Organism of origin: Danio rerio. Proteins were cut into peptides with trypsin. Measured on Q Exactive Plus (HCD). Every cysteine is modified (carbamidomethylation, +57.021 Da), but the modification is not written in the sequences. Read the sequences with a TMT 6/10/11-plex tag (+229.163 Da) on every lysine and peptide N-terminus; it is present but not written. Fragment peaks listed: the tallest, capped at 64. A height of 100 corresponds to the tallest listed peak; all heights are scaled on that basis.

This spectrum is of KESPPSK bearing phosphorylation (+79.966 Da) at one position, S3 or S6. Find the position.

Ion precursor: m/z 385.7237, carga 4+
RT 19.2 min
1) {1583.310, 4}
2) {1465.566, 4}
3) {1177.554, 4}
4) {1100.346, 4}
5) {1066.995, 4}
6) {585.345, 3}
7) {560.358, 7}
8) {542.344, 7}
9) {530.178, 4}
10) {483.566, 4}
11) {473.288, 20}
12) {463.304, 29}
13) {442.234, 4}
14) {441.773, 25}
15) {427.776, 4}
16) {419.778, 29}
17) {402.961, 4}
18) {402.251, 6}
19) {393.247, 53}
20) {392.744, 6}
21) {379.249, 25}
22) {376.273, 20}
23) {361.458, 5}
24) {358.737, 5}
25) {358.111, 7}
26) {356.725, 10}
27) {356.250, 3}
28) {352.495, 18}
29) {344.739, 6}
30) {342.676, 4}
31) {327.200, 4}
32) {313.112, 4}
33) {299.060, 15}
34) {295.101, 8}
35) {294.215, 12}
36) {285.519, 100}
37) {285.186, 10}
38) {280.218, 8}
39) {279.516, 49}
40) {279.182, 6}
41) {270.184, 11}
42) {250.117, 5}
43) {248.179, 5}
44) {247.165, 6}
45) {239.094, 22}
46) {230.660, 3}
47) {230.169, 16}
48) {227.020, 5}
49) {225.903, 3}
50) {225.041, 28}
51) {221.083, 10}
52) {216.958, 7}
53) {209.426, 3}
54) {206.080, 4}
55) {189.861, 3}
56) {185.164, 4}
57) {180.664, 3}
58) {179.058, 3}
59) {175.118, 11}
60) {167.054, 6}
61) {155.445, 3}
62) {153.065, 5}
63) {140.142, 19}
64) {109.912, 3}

S3 bears the modification, and the peptide is KES(ph)PPSK. There is a fit between b3^2 at 442.234, y2 at 463.304 and y3 at 560.358 and S3, and none between b3^2 at 442.234, y2 at 463.304 and y3 at 560.358 and S6.

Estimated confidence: 0.99
Peak assignments: 376.27 (y1 +K), 463.30 (y2 +S), 560.36 (y3 +P), 294.22 (b1^2 +K), 358.74 (b2^2 +E), 442.23 (b3^2 +S(ph)), 542.34 (y3-H2O), 393.25 (b3-H3PO4^2), 441.77 (b4-H3PO4^2), 230.17 (whole tag)